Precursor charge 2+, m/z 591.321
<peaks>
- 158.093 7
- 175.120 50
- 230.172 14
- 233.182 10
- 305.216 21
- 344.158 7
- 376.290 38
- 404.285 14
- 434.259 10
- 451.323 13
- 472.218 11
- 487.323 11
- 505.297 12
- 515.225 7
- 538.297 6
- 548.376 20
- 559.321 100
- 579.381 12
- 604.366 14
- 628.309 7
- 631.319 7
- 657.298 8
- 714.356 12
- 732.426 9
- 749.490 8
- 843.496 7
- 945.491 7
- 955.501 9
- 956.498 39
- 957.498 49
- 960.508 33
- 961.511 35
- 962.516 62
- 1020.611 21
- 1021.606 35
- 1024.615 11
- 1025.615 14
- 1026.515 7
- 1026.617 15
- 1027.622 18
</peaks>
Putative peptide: [TMTpro]-VM[Oxidation]VNQDR
Certainty: secure, 98%
PTMs: a TMTpro tag on the N-terminus and oxidation on M2
Cleavages seen: 3 of 6
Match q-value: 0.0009
From protein: Kinesin-like protein KIF21A (Kif21a, Q9QXL2)
Residues: 375-381
Protein's organism: Mus musculus
Neutral mass: 1180.627 Da
Fragment ions: 175.120 [y1], 631.319 [y5], 404.285 [b1], 158.093 [y1-NH3], 515.225 [y4-NH3], 714.356 [y6-CH4SO], 487.323 [b2-CH4SO], 376.290 [a1], 559.321 [precursor-CH4SO²⁺], 305.216 [cleaved tag]

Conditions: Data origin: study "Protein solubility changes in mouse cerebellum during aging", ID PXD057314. Sample organism: Mus musculus. Conditions of this sample: run type: fraction series; material: cerebellum; fraction: 64. Proteins were proteolysed with trypsin. Precursors were fragmented using HCD; instrument: Orbitrap Exploris 480.